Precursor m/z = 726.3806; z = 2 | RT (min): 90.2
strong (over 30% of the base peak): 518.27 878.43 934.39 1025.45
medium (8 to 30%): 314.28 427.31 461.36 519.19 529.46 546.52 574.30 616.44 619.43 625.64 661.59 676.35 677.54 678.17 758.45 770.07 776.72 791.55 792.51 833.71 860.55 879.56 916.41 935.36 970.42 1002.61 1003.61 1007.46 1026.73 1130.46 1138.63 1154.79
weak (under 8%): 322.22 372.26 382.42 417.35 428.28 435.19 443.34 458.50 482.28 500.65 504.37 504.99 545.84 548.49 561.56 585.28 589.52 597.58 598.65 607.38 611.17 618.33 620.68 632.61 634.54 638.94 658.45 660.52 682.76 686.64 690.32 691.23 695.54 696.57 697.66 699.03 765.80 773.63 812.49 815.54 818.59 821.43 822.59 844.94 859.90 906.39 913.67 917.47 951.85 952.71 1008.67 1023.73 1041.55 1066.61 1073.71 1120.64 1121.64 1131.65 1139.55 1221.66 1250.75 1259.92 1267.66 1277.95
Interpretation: AIEIFSDGTPVFR
Confidence: 99%
Could also be: none in contention
Calculated mass: 1450.7456 Da
Error: +0.7 ppm
Bond coverage: 9 of 12
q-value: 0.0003
Observed mass: 1450.747 Da
Annotation: b3 314.28 | y2 322.22 | b4 427.31 | y4 518.27 | y4 M+1 519.19 | b5 574.30 | y5 619.43 | y6-H2O 658.45 | b6 661.59 | y6 676.35 | y6 M+1 677.54 | b7-H2O 758.45 | y7 791.55 | y7 M+1 792.51 | b8-H2O 815.54 | y8-H2O 860.55 | y8 878.43 | y8 M+1 879.56 | b9-H2O 916.41 | b9-H2O M+1 917.47 | b9 934.39 | b9 M+1 935.36 | y9-H2O 1007.46 | y9 1025.45 | y10-H2O 1120.64 | b11 1130.46 | b11 M+1 1131.65 | y10 1138.63 | y10 M+1 1139.55 | y11 1267.66

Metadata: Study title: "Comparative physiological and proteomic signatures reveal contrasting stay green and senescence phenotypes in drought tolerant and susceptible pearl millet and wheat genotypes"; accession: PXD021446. Organisms in this study: Triticum aestivum and [Pennisetum] glaucum subsp. monodii. Comparative physiological and proteomic study of drought stress responses in drought-tolerant and susceptible genotypes of pearl millet (843-22B, ICTP8203) and wheat (White Fife, TRI 5630). Roots, leaves and seeds were collected from well-watered control and drought-stressed plants with four biological replicates per condition to define stay-green and senescence proteome signatures. Recorded for this sample: extract: total protein, SDS-PAGE pre-fractionated, in-gel tryptic digest. Protease for the digest: trypsin. Note that the data were acquired on LTQ Orbitrap Elite with CID fragmentation. Expect fragment mass errors of up to 0.5 m/z.